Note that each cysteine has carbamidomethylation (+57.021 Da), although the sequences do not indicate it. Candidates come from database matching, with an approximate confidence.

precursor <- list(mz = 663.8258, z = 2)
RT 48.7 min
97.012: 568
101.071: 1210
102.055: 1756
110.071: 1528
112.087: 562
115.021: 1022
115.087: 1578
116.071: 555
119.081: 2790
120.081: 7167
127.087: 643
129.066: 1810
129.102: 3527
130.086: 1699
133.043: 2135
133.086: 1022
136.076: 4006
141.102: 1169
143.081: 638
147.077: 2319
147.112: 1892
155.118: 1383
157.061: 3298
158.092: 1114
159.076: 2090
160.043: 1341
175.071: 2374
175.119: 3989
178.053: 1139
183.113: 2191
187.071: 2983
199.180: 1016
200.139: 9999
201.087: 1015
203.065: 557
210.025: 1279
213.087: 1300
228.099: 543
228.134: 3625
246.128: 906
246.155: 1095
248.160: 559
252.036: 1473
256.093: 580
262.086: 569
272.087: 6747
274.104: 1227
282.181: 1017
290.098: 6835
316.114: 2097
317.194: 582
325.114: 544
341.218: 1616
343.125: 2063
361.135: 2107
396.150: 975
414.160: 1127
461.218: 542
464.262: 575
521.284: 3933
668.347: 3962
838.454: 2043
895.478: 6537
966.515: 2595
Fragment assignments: 175.119 (y1 +R) | 246.155 (y2 +A) | 317.194 (y3 +A) | 464.262 (y4 +F) | 521.284 (y5 +G) | 668.347 (y6 +F) | 838.454 (y8 +GL) | 895.478 (y9 +G) | 966.515 (y10 +A) | 175.071 (b2 +SS) | 290.098 (b3 +D) | 361.135 (b4 +A) | 158.092 (y1-NH3) | 157.061 (b2-H2O) | 272.087 (b3-H2O) | 343.125 (b4-H2O) | 414.160 (b5-H2O) | 147.077 (a2) | 101.071 (int AG-CO) | 115.087 (int AA-CO) | 129.066 (int AG) | 143.081 (int AA) | 159.076 (int DA-CO) | 187.071 (int DA) | 203.065 (int SD) | 228.134 (int GGL) | 256.093 (int SDA-H2O) | 274.104 (int SDA) | 112.087 (Imm-R-NH3) | 120.081 (Imm-F)
ID: SSDAAGGLFGFAAR
Estimated confidence: confident
Not ruled out: none
Formula: C58H87N17O19
Error: +0.5 ppm
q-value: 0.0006
Measured neutral mass: 1325.637 Da
Residues whose order the peaks leave open: G7-L8

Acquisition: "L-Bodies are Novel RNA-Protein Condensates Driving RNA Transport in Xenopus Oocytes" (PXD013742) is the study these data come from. The sample was taken from Xenopus laevis. The study isolates L-bodies, RNA-protein condensates involved in RNA localization in Xenopus oocytes, and characterizes their proteome. Cross-linked stage II oocyte lysate was separated by size-exclusion chromatography, and void-volume fraction pools were immunoprecipitated with antibodies against an hnRNP protein or Staufen, or with control IgG, for LC-MS/MS. Experimental condition: material: oocyte lysate, cross-linked, size-exclusion void-volume fractions; time: stage II oocyte. The sample was digested using trypsin. These spectra were measured on Q Exactive.